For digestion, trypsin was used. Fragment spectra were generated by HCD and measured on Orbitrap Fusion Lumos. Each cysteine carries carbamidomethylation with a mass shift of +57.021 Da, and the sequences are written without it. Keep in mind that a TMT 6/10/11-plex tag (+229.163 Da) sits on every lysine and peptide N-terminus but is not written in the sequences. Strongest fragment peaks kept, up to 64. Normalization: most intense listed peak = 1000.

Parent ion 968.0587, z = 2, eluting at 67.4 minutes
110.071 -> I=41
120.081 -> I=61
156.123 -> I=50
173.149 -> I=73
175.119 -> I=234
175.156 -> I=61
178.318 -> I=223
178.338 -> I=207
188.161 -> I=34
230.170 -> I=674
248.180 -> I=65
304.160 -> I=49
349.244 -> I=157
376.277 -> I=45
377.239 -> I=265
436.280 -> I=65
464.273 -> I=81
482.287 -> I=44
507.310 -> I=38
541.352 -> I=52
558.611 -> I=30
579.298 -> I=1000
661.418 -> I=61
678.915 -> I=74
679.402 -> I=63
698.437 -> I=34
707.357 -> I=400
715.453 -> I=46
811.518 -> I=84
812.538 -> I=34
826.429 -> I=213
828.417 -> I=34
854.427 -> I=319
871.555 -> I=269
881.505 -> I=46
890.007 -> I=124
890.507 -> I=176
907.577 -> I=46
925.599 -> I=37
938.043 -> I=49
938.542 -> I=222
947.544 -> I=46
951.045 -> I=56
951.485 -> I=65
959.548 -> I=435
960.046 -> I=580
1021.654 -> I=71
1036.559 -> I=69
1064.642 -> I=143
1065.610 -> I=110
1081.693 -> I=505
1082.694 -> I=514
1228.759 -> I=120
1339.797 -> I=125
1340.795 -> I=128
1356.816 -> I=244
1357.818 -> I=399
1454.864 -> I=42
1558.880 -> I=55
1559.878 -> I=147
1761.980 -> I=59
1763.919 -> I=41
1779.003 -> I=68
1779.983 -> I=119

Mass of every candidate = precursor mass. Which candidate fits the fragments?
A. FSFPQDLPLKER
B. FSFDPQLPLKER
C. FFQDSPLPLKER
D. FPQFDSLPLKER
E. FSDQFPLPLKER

FSDQFPLPLKER, choice E. b and y ion matches: 8 for A, 8 for B, 10 for C, 7 for D and 16 for E.

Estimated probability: 99%
Matched peaks: 175.119 = y1, 304.160 = y2, 661.418 = y3, 871.555 = y5, 1081.693 = y7, 541.352 = y7++, 1228.759 = y8, 1356.816 = y9, 678.915 = y9++, 1558.880 = y11, 377.239 = b1, 464.273 = b2, 579.298 = b3, 707.357 = b4, 854.427 = b5, 951.485 = b6, 1339.797 = y9-NH3, 349.244 = a1, 436.280 = a2, 826.429 = a5, 959.548 = precursor-NH3++, 907.577 = internal PLPLKE, 120.081 = imm. F, 230.170 = whole tag, 960.046 = precursor-NH3++ iso1, 1082.694 = y7 iso1, 1340.795 = y9-NH3 iso1, 1357.818 = y9 iso1